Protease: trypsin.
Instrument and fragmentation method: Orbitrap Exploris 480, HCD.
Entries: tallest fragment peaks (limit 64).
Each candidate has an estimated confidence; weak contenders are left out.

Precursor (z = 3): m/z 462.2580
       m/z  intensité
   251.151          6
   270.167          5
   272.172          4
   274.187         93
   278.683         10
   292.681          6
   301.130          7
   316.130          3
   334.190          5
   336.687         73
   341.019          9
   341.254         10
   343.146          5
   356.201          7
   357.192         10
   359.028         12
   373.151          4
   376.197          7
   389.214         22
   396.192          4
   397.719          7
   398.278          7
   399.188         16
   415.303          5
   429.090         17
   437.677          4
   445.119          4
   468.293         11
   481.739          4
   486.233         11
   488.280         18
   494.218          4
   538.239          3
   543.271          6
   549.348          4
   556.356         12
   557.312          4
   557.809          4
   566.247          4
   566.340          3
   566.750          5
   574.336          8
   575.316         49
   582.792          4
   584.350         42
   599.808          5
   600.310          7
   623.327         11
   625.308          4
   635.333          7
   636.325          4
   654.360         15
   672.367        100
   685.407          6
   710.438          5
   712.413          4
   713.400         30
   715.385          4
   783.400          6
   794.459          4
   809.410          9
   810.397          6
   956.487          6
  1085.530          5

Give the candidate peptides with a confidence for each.
KVLGWEPSVDVR
Match probability: 0.99

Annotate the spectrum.
y_2 at 274.19 | y_3 at 389.21 | y_4 at 488.28 | y_5 at 575.32 | y_6 at 672.37 | y_6++ at 336.69 | b_3 at 341.25 | b_4 at 398.28 | b_5 at 584.35 | b_5++ at 292.68 | b_6 at 713.40 | y_6-H2O at 654.36 | y_7-H2O at 783.40 | b_5-H2O at 566.34 | a_6 at 685.41 | WE internal at 316.13 | LGW internal at 357.19 | GWE internal at 373.15 | PSVD internal at 399.19 | LGWE internal at 486.23
Apparently also in the isolation window: IALEDEYFVKR (3+, m/z 461.58): y_4 at 549.35 | y_5 at 712.41 | y_7 at 956.49 | y_8 at 1085.53